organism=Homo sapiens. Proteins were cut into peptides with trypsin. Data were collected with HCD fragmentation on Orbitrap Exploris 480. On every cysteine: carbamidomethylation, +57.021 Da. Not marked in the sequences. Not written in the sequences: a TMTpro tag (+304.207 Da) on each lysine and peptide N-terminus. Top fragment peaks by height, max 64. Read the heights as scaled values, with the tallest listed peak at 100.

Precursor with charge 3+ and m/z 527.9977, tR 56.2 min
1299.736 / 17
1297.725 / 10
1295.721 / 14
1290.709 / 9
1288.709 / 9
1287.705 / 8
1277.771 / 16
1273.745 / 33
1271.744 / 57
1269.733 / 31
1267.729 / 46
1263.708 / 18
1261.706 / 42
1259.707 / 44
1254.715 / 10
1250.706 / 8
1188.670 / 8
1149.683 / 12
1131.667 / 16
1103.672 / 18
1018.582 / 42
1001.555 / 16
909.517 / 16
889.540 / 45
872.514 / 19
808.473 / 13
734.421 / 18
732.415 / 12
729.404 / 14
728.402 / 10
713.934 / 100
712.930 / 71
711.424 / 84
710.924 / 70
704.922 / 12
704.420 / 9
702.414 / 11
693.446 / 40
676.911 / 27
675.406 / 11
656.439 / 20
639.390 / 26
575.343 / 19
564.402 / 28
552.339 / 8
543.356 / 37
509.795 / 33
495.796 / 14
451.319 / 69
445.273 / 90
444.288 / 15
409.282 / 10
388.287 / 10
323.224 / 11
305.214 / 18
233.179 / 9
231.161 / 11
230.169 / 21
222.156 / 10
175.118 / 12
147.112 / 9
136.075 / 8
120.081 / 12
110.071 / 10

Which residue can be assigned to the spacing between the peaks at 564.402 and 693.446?
The residue mass of glutamate (E) is 129.043, which matches the gap of 129.044.

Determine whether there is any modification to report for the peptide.
No.

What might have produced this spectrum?
RVLTDELK
Assignment confidence: very strong
Not ruled out: none found

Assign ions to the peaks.
231.161 (b(1) 2+) | 305.214 (tag ion) | 445.273 (b(5) 2+) | 451.319 (y(1)) | 509.795 (b(6) 2+) | 543.356 (b(2)-NH3) | 552.339 (y(7)-H2O 2+) | 564.402 (y(2)) | 656.439 (b(3)-NH3) | 693.446 (y(3)) | 808.473 (y(4)) | 872.514 (b(5)-NH3) | 889.540 (b(5)) | 909.517 (y(5)) | 1001.555 (b(6)-NH3) | 1018.582 (b(6)) | 1103.672 (a(7)) | 1131.667 (b(7))

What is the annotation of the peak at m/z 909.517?
Peak m/z 909.517 -> y(5): the last 5 residues (TDELK), charge 1+.

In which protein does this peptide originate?
Transforming growth factor-beta-induced protein ig-h3 (TGFBI, Q15582), residues 179 to 186.

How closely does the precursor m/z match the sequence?
The expected m/z is 527.9988, making the error -2.2 ppm.

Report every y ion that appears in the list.
y1, y2, y3, y4 and y5.